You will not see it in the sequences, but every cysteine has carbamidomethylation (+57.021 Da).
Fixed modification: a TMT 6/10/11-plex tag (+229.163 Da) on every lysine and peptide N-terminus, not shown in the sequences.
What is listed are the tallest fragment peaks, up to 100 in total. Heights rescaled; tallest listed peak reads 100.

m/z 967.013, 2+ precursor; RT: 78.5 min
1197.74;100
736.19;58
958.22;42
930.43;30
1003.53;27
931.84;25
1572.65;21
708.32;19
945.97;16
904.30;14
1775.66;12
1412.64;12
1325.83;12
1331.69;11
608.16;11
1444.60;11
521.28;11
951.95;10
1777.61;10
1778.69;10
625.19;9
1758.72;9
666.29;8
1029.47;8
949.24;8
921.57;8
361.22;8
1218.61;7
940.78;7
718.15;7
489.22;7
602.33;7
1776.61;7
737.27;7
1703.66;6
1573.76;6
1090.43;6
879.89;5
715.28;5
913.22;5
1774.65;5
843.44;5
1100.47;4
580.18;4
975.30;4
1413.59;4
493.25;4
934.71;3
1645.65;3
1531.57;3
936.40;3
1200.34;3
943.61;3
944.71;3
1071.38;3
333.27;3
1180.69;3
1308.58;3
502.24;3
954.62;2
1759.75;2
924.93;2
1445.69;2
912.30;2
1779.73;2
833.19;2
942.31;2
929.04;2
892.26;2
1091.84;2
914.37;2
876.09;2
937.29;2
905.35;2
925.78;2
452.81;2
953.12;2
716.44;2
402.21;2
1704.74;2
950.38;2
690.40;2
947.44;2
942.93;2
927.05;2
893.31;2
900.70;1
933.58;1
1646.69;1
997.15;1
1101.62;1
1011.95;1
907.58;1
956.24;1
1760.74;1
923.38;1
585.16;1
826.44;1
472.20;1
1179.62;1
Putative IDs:
  MCSQPAVSQLLSNIR [high]
Modified residues: only the fixed ones
Formula: C78[13C]4H142N23[15N]O25S2
Calculated mass: 1932.0124 Da
Share of listed intensity explained: 68%
Backbone bonds with an ion: 14 of 14
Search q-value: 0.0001
Measured neutral mass: 1932.011 Da
Annotation: 361.22: b1+; 489.22: y4+; 493.25: a2+; 521.28: b2+; 580.18: a3+; 602.33: y5+; 608.16: b3+; 708.32: a4+; 715.28: y6+; 716.44: y6+ M+1; 718.15: b4-H2O+; 736.19: b4+; 737.27: b4+ M+1; 833.19: b5+; 843.44: y7+; 904.30: b6+; 905.35: b6+ M+1; 930.43: y8+; 958.22: parent-H2O++; 975.30: a7+; 1003.53: b7+; 1029.47: y9+; 1090.43: b8+; 1100.47: y10+; 1101.62: y10+ M+1; 1197.74: y11+; 1218.61: b9+; 1308.58: y12-NH3+; 1325.83: y12+; 1331.69: b10+; 1412.64: y13+; 1413.59: y13+ M+1; 1444.60: b11+; 1445.69: b11+ M+1; 1531.57: b12+; 1572.65: y14+; 1573.76: y14+ M+1; 1645.65: b13+; 1646.69: b13+ M+1; 1758.72: b14+; 1759.75: b14+ M+1

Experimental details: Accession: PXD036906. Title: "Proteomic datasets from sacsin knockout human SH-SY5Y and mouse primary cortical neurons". The sample was prepared from Mus musculus. The digest was prepared with trypsin. Fragmented using CID. Expect fragment mass errors of up to 0.5 m/z.